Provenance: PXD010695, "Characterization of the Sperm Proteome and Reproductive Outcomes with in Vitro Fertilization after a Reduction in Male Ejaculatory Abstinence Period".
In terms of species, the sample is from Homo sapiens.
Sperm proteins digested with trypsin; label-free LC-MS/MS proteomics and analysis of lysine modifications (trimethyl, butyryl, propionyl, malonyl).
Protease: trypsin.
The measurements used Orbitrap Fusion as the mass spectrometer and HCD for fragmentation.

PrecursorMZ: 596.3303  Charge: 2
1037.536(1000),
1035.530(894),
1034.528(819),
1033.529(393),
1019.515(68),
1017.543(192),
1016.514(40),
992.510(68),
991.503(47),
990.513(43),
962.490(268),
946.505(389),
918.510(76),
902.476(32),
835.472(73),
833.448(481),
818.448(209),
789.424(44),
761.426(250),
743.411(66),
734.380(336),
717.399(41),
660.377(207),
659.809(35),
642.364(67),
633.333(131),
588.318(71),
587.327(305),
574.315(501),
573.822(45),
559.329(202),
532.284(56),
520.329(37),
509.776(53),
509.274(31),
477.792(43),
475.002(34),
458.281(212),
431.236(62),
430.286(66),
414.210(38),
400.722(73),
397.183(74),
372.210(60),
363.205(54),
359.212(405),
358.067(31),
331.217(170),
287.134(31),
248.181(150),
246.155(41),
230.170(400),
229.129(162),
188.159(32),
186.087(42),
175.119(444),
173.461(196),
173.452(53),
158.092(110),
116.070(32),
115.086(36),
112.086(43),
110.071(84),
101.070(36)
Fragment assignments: [(175.119, "y1 +R"), (246.155, "y2 +A"), (431.236, "y4 +GQ"), (532.284, "y5 +T"), (633.333, "y6 +T"), (734.380, "y7 +T"), (833.448, "y8 +V"), (359.212, "b1 +[TMT6plex]-E"), (458.281, "b2 +V"), (559.329, "b3 +T"), (660.377, "b4 +T"), (761.426, "b5 +T"), (818.448, "b6 +G"), (946.505, "b7 +Q"), (1017.543, "b8 +A"), (158.092, "y1-NH3"), (229.129, "y2-NH3"), (414.210, "y4-NH3"), (642.364, "b4-H2O"), (743.411, "b5-H2O"), (331.217, "a1"), (430.286, "a2"), (918.510, "a7"), (587.327, "p-H2O++"), (186.087, "internal-GQ"), (287.134, "internal-TGQ"), (101.070, "imm. Q"), (112.086, "imm. R-NH3"), (230.170, "intact tag")]
ID: [TMT6plex]-EVTTTGQAR (confidence 0.99)
PTMs: a TMT 6/10/11-plex tag on the N-terminus
Chemical formula: C46[13C]4H87N14[15N]O18
Calculated mass: 1190.6458 Da
Matched intensity: 48%
Bond coverage: 8 of 8
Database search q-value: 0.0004
Source protein: Hydrocephalus-inducing protein homolog (HYDIN, Q4G0P3)
Organism: Homo sapiens
Measured neutral mass: 1190.646 Da